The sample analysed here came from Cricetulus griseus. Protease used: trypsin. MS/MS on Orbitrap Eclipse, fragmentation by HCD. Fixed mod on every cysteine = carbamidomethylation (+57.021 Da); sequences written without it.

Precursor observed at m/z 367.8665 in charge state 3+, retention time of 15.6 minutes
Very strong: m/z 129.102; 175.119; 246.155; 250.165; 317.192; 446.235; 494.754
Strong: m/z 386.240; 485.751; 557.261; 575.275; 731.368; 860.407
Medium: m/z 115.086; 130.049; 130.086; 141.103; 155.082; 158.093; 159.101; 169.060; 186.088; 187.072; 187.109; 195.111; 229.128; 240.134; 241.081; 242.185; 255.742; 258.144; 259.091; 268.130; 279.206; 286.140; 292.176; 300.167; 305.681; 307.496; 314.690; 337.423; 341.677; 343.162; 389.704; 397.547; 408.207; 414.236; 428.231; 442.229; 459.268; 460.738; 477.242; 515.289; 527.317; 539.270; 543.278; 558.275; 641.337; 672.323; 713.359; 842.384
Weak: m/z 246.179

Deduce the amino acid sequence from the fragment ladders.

With a charge of 3+, the precursor at m/z 367.8665 amounts to 1100.578 Da as a neutral molecule.

Stepping through the y ions from the C-terminus, beginning from water plus a proton (19.018):
y1 175.119: +156.101 = R
y2 246.155: +71.036 = A
y3 317.192: +71.037 = A
y4 446.235: +129.043 = E
y5 575.275: +129.040 = E
y 731.368: +156.093 = maybe R, or G + V; order not shown
y 860.407: +129.039 = E
Gap from the last y ion to MH+: 241.18 = maybe K + L/I; order not shown

b series, N-terminal residue first, counted from a proton (1.007):
b2 242.185: +241.178 = maybe K + L/I; order not shown
b 527.317: +285.132 = maybe E + R, or V + W; order not shown

Sequence with mass gaps: [gap 241.178]E[gap 156.093]EEAAR.

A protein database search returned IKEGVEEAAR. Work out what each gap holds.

The gap of 241.178 is IK, calculated 241.179.
The gap of 156.093 is GV, calculated 156.090.
Whole peptide: calculated 1100.583 Da, measured 1100.578.

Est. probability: 0.99
Fragment matches:
446.235  y4
317.192  y3
175.119  y1
494.754  y9 2+
246.155  y2
575.275  y5
557.261  y5-H2O
485.751  y9-H2O 2+
860.407  y8
731.368  y7
240.134  internal-KE-H2O
158.093  y1-NH3
414.236  internal-KEGV
229.128  y2-NH3
527.317  b5
258.144  internal-KE
713.359  y7-H2O
242.185  b2
286.140  internal-EGV
187.072  internal-EG
159.101  y3 2+
259.091  internal-EE
169.060  internal-EG-H2O
241.081  internal-EE-H2O
300.167  y3-NH3
268.130  internal-EGV-H2O